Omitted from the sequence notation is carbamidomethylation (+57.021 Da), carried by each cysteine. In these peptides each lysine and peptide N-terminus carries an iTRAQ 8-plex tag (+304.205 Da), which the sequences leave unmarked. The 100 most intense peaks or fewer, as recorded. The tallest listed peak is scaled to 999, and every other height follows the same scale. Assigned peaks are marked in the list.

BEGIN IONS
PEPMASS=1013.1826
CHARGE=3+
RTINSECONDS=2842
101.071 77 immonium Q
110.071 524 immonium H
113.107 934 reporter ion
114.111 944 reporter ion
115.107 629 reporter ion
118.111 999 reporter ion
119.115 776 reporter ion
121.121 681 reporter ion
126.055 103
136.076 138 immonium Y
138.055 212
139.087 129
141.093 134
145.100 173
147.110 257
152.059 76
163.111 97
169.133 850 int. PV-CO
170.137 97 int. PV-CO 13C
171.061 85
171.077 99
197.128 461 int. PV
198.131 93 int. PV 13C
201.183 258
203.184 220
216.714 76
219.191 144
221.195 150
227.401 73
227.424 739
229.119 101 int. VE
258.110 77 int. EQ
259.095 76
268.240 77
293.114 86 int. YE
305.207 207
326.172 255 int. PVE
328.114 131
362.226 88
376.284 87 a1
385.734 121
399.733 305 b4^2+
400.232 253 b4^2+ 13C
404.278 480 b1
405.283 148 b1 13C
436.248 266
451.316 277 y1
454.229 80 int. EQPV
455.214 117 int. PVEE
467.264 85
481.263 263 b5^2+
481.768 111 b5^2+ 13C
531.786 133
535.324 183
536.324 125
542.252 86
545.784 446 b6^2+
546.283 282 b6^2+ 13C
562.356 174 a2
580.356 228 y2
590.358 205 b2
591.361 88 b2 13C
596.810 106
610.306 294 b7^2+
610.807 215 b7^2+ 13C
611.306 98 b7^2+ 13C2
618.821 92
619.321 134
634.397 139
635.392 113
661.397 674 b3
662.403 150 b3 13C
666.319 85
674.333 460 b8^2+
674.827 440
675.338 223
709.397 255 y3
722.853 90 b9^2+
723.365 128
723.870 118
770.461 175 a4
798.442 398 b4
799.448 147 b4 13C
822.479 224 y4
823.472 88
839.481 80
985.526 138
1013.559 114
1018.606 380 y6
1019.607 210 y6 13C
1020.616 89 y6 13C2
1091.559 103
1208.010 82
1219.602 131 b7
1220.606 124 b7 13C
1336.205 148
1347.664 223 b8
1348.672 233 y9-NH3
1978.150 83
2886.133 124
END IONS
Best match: VWAHYEEQPVEESMPVLEEK
Match confidence: secure
Could also be: none
Mods: only the fixed ones
Chemical formula: C123[13C]14H209N31[15N]2O42S
Precursor mass error: -3.4 ppm
Cleavages seen: 14 of 19
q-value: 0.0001
Neutral mass: 3036.526 Da
Order taken from the database: V10-M14, P15-V16

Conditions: The sample originates from Capra hircus. Sample conditions: strain: Anhui white goat; material: ovary; itraq mix: prepubertal and pubertal ovaries. Digestion was done with trypsin. Measurements were performed with Q Exactive HF as the instrument.